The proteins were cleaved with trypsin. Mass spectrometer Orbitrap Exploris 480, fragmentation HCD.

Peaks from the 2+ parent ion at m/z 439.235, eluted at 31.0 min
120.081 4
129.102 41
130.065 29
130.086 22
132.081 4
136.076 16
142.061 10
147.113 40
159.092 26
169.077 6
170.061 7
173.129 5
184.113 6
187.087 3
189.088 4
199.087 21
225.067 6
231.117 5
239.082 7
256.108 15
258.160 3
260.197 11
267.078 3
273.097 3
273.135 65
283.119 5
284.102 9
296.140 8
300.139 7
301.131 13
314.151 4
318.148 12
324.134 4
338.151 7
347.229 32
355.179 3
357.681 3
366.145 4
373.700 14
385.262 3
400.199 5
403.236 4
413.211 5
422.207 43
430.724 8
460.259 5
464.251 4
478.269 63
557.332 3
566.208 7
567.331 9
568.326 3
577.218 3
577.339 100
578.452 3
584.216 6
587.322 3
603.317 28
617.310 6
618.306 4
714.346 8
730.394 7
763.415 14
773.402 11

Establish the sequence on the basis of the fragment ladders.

The precursor m/z of 439.235 at charge 2+ translates to a neutral mass of 876.455 Da.

Here is the y series, read from the C-terminus and starting from water plus a proton (19.018):
y1 147.113: +128.095 = K
y2 260.197: +113.084 = L/I
y3 347.229: +87.032 = S
y4 478.269: +131.040 = M
y5 577.339: +99.070 = V
y6 763.415: +186.076 = W
Going from the last y ion to the whole peptide (MH+): 114.05 = N

The b series is read from the N-terminus and starts from a proton (1.007):
b2 301.131: +300.124 = a gap that could be H + Y, or N + W
b3 400.199: +99.068 = V

Assigned peptide NWVMSLK, theoretical mass 876.453 Da. Telling L from I takes more than these masses.

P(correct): 0.99
Interpreted peaks:
129.102  y_1-H2O
130.086  y_1-NH3
147.113  y_1
159.092  immonium W
231.117  int(VM)
260.197  y_2
273.135  a_2
283.119  b_2-H2O
284.102  b_2-NH3
300.139  int(VMS-H2O)
301.131  b_2
318.148  int(VMS)
347.229  y_3
373.700  y_6-NH3(2+)
400.199  b_3
430.724  precursor-NH3(2+)
460.259  y_4-H2O
478.269  y_4
577.339  y_5
763.415  y_6